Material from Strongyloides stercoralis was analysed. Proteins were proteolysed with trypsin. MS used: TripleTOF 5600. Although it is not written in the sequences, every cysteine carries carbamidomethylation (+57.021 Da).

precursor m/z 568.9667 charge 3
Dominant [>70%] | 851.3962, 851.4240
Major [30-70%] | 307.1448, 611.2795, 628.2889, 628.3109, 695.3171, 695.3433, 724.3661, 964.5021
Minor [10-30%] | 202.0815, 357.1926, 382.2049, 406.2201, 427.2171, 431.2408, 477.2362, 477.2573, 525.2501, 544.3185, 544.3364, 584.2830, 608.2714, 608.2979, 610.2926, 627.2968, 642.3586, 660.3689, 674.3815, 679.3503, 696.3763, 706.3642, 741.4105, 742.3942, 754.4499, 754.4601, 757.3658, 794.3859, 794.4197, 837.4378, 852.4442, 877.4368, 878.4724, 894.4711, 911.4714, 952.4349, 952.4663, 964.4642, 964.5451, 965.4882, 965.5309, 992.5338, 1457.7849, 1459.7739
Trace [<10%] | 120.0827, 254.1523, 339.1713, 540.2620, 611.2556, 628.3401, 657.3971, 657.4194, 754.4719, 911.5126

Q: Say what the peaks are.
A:
mz,ion
202.08,b2
307.14,y2
406.22,y3
477.26,y4
608.30,y5
610.29,b7-H2O
611.28,b7-NH3
628.31,b7
695.32,y6
724.37,b8-NH3
794.39,y7
837.44,b9-NH3
851.42,y8
894.47,b10-NH3
911.51,b10
964.50,y9
992.53,b11-H2O

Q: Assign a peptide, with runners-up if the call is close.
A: SNLGANAILGVSMAVCK (99%)

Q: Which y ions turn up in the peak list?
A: y2, y3, y4, y5, y6, y7, y8 and y9.

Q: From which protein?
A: Enolase (A0A0K0EI07), residues 104 to 120.

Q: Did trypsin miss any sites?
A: None.

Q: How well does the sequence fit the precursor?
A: The calculated m/z equals 568.9639; accordingly, the error equals +4.9 ppm.